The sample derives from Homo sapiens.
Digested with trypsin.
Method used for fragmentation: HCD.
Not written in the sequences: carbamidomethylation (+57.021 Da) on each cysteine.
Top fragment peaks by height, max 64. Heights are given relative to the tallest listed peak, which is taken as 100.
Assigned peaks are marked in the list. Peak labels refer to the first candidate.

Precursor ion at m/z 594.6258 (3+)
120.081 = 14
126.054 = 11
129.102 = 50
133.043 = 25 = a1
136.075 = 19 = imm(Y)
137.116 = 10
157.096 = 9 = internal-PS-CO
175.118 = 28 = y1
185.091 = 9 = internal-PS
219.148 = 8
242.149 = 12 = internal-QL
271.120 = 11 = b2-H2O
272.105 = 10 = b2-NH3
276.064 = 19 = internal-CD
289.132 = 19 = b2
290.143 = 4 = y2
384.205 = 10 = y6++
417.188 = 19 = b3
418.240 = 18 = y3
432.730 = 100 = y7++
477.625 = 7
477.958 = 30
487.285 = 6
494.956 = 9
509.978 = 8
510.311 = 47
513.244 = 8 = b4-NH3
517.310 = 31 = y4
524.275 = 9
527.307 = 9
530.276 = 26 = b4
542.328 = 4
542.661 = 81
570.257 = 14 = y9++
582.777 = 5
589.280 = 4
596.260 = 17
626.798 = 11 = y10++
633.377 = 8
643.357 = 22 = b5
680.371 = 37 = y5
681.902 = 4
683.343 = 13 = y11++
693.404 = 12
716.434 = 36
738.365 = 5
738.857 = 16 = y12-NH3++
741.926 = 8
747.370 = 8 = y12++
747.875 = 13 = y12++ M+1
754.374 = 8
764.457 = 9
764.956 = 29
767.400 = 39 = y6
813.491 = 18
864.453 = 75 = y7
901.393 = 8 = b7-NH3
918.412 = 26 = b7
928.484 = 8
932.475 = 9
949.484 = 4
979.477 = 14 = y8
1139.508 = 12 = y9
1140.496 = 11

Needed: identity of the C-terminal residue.
Arginine, R.

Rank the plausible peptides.
CKQLICDPSYVKDR
Probability: 0.99
Alternative assignments: none

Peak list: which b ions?
b2, b3, b4, b5 and b7.

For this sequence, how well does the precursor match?
A theoretical m/z of 594.6273 puts the error at -2.5 ppm.